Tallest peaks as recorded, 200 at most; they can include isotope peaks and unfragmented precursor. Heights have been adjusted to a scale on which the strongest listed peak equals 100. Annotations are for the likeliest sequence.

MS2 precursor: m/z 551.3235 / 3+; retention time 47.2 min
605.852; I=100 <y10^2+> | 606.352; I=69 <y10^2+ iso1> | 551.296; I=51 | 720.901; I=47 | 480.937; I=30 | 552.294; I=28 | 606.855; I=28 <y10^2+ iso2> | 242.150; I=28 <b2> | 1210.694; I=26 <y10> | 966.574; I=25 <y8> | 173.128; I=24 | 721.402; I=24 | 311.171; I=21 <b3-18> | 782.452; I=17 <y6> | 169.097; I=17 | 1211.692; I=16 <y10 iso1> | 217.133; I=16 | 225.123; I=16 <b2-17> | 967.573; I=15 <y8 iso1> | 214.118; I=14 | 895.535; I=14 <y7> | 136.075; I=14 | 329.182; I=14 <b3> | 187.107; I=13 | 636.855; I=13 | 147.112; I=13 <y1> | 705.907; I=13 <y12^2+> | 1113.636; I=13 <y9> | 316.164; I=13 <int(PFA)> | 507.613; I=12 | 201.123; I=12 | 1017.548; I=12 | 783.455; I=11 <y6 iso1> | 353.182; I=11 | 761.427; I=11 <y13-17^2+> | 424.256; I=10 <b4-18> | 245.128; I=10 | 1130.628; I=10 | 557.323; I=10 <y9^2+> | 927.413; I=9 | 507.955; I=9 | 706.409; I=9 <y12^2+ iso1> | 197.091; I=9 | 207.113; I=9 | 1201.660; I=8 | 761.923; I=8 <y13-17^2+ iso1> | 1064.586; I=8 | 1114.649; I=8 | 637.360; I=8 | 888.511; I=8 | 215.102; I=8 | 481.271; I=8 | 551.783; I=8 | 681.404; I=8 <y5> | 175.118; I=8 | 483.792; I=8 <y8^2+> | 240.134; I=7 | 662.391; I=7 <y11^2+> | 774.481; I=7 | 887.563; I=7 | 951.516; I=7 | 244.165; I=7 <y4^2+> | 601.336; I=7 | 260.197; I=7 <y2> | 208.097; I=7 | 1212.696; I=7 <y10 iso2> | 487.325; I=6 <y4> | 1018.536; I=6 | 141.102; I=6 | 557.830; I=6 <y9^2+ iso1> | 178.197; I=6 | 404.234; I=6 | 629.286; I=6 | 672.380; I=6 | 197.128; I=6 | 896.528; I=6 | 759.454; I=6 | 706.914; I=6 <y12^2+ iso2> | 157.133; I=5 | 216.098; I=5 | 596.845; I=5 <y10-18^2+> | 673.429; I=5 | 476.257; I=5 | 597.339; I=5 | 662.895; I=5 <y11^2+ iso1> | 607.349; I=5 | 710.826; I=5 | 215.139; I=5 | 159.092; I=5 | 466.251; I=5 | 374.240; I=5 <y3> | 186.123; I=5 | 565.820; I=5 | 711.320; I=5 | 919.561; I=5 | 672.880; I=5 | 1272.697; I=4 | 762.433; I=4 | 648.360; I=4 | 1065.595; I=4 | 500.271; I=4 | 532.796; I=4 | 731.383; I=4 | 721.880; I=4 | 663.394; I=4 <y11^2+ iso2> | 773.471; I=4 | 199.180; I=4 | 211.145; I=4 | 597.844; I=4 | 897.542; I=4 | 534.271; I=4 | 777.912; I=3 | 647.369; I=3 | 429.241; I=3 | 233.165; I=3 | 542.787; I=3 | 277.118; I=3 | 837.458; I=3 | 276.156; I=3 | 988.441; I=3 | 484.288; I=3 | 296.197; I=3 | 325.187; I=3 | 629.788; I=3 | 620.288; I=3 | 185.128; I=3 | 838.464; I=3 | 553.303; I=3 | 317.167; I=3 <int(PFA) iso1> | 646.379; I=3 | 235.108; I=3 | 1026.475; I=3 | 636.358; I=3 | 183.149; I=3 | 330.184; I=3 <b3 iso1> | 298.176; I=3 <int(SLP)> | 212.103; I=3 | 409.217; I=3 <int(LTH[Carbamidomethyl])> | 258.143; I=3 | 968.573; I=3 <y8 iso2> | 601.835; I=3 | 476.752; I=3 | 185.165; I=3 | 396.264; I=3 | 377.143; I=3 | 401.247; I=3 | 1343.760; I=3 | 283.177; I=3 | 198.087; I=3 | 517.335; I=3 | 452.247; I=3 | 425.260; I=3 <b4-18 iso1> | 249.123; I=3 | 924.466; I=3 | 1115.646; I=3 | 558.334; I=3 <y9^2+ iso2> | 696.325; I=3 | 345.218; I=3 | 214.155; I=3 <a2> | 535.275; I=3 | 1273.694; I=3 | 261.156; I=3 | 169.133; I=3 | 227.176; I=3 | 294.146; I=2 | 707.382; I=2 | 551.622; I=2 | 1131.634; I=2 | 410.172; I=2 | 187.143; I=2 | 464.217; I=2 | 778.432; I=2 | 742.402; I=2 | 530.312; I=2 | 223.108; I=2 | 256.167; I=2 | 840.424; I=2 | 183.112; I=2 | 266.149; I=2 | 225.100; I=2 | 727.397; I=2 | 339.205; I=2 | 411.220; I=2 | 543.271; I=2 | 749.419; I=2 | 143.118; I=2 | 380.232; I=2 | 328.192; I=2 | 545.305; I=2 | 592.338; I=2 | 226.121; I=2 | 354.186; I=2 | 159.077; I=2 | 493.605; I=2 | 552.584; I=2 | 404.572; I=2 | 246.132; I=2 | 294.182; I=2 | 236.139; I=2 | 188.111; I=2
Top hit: LQSLPFALTH[Carbamidomethyl]LNLK
ID confidence: fairly high, 90%
Could also be: none
Modified residues: carbamidomethylation on H10
Formula: C77H126N20O20
Monoisotopic mass: 1650.9457 Da
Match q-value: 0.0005
From protein: Protein scribble homolog (SCRIB, Q14160)
Position in protein: 370-383
Protein's organism: Homo sapiens
Measured neutral mass: 1650.949 Da
Order not shown by the fragments: L1-Q2

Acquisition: Source organism: Homo sapiens. The sample: strain: HEK-293T; material: cells; genotype: Flag empty vector; treatment: anti-Flag immunoprecipitation; time: 48 h after transfection; extract: Flag M2-agarose pull-down, SDS-PAGE. Cleaved with trypsin. The instrument in this experiment was Orbitrap Fusion Lumos; ions were fragmented by HCD.